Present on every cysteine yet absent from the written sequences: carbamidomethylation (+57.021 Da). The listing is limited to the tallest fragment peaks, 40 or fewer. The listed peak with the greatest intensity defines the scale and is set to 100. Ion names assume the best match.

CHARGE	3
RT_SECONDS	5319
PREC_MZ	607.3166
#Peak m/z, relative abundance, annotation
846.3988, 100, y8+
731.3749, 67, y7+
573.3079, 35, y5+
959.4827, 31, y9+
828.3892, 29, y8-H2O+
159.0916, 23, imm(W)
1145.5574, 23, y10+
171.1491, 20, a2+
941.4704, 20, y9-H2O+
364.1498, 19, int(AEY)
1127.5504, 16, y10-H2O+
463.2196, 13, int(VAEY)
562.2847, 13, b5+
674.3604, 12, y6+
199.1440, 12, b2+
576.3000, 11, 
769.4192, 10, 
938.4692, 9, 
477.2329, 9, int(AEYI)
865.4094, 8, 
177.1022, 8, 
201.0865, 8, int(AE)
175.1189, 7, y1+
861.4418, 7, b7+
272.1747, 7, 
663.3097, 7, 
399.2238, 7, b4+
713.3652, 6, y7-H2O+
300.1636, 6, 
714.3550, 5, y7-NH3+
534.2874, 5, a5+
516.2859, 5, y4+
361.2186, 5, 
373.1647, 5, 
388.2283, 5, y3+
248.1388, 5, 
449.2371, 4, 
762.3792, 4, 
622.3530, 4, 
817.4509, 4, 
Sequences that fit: {"VVAEYIWIDGTGQNVR": "99%"}
PTMs: none
Molecular formula: C82H126N22O25
Calculated mass: 1818.9264 Da
Error: +0.8 ppm
Explained intensity: 84%
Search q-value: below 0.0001
Protein match: Glutamine synthetase (g.12758, A0A1B6FKB6)
Neutral mass: 1818.928 Da
Residues the ladder does not order: A3-E4, N14-V15

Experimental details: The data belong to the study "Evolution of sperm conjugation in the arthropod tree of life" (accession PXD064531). Experimental condition: organism: Cuerna striata; material: spermatostyles (pooled from several males); extract: SDS-PAGE gel slice, in-gel tryptic digest; fraction: gel slice 4. The peptides result from digestion with trypsin. Mass spectrometer used: Orbitrap Fusion Lumos.